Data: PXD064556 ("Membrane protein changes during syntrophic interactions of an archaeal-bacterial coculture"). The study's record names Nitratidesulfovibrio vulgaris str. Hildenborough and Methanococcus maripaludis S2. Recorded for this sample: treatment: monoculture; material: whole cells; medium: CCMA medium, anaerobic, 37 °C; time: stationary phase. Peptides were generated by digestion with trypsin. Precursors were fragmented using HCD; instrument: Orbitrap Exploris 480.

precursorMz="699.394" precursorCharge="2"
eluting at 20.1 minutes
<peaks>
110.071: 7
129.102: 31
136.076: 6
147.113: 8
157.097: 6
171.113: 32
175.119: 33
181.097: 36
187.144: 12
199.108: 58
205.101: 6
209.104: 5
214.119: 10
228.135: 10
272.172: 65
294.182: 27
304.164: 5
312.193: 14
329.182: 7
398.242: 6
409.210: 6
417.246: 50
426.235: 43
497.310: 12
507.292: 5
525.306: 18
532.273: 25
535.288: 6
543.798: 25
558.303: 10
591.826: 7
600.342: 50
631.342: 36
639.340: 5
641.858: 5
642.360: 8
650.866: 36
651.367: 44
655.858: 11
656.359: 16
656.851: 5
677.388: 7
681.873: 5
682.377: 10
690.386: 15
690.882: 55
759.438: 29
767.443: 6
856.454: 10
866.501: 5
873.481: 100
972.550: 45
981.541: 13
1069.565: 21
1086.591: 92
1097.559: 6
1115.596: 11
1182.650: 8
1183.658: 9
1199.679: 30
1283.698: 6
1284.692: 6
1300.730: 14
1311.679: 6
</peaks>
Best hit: PTINVNKVDLER
Certainty: 0.99
Runners-up: none close
PTMs: none
Molecular formula: C60H104N18O20
Protein: Phenylalanine--tRNA ligase beta subunit (pheT, Q6LXU2)
Species: Methanococcus maripaludis
Neutral mass: 1396.773 Da
Stretches of unproven order: none
Peaks accounted for: a2 (171.113), y1 (175.119), b2-H2O (181.097), b2 (199.108), NV internal (214.119), IN internal (228.135), b3-H2O (294.182), y2 (304.164), b3 (312.193), TIN internal (329.182), a4 (398.242), b4-NH3 (409.210), y3 (417.246), b4 (426.235), a5 (497.310), b5-H2O (507.292), b5 (525.306), y4 (532.273), y9-NH3^2+ (535.288), y9^2+ (543.798), y10-NH3^2+ (591.826), y10^2+ (600.342), y5 (631.342), y11-H2O^2+ (641.858), y11^2+ (650.866), y11^2+ iso1 (651.367), precursor-H2O^2+ (690.386), precursor-NH3^2+ (690.882), y6 (759.438), b7 (767.443), y7-NH3 (856.454), y7 (873.481), y8 (972.550), b9 (981.541), y9-NH3 (1069.565), y9 (1086.591), y10-NH3 (1182.650), y10-NH3 iso1 (1183.658), y10 (1199.679), y11-NH3 (1283.698), y11-NH3 iso1 (1284.692), y11 (1300.730)